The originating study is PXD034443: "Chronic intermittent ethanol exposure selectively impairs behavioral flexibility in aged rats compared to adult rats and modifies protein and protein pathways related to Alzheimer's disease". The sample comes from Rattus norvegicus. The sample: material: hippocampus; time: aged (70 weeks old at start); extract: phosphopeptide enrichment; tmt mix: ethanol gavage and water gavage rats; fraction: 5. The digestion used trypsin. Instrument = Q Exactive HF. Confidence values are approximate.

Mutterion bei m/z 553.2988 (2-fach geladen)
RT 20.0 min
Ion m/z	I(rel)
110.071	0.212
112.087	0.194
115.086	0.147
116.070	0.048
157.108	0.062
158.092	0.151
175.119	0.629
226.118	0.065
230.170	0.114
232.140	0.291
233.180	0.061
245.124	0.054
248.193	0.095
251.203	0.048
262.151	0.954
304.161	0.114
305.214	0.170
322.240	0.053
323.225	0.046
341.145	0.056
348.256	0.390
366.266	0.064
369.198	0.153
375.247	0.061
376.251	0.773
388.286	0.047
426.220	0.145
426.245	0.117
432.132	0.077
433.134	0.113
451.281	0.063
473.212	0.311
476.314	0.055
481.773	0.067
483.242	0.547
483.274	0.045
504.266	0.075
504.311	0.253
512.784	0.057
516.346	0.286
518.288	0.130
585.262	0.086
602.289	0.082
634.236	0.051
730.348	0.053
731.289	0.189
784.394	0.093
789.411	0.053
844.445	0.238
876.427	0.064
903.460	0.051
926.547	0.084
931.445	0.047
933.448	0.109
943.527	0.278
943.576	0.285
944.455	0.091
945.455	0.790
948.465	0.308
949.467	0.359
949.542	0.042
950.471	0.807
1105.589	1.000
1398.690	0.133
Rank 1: [TMTpro]-AQPQDSR
Probability correct: 95%
Also possible: n/a
PTMs: a TMTpro tag on the N-terminus; Molecular formula: C39[13C]7H77N13[15N]2O16; Precursor error: -1.6 ppm; Bonds covered: 4 of 6; Measured neutral mass: 1104.583 Da
Fragment annotation: Imm-R-NH3 at 112.087, y(1)-H2O at 157.108, y(1)-NH3 at 158.092, y(1) at 175.119, y(2)-NH3 at 245.124, y(2) at 262.151, intact tag at 305.214, int. PQD at 341.145, a(1) at 348.256, b(1) at 376.251, a(2) at 476.314, b(2) at 504.311, y(5)-NH3 at 585.262, y(5) at 602.289, y(6) at 730.348, b(5) at 844.445, precursor at 1105.589